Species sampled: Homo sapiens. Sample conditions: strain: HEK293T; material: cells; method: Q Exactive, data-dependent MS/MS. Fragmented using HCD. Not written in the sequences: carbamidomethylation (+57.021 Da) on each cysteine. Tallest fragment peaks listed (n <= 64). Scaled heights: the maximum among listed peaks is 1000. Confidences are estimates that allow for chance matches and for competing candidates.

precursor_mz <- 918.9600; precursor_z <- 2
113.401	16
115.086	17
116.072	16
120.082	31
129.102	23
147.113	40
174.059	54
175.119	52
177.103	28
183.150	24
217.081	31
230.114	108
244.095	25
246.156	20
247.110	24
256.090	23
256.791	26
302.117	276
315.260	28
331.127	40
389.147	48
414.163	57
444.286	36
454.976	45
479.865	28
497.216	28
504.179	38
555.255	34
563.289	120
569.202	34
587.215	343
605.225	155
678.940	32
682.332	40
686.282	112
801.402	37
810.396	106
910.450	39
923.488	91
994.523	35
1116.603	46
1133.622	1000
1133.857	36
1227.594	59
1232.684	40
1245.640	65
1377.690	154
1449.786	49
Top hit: [+42.0106]-MQSDTVPLLQNGQHAR, probability 99%
Molecular formula: C76H125N25O26S | Calculated mass: 1835.8948 Da | Explained intensity: 66% | Bond coverage: 11 of 15 | Source protein: Growth factor receptor-bound protein 10 (GRB10, Q13322) | Residues: 72-87 | Protein's organism: Homo sapiens | Observed mass: 1835.905 Da | Order taken from the database: P7-L8, N11-H14
Peaks accounted for: b1 (174.059) | y1 (175.119) | internal DT (217.081) | y2 (246.156) | b2 (302.117) | internal QSD (331.127) | b3 (389.147) | b4 (504.179) | b5-H2O (587.215) | b5 (605.225) | y6 (682.332) | b6-H2O (686.282) | y7 (810.396) | precursor-NH3++ (910.450) | y8 (923.488) | y10-NH3 (1116.603) | y10 (1133.622) | y11 (1232.684)